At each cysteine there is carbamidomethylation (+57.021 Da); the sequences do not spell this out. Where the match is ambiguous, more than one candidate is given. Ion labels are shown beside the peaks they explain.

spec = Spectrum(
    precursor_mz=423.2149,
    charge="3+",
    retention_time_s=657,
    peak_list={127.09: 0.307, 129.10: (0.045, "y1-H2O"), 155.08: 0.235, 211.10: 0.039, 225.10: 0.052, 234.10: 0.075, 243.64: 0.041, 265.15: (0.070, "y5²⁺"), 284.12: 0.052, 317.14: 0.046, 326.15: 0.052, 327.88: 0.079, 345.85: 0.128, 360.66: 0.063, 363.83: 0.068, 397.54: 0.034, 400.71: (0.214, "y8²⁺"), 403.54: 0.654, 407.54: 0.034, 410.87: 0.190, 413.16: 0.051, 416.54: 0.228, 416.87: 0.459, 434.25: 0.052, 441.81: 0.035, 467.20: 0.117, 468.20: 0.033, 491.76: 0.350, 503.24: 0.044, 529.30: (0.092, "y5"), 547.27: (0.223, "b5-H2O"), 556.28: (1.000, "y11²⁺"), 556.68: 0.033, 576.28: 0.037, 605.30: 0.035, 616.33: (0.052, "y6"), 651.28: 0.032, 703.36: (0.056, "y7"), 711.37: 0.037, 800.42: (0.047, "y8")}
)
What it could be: {"RHSSPSSPTSPK": 0.90}
Modified residues: none | Chemical formula: C52H86N18O19 | Calculated mass: 1266.6317 Da | Precursor error: -6.9 ppm | Explained intensity: 33%

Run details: Sample details: run type: standard. Peptide fragmentation: HCD. Origin: chemical peptide synthesis.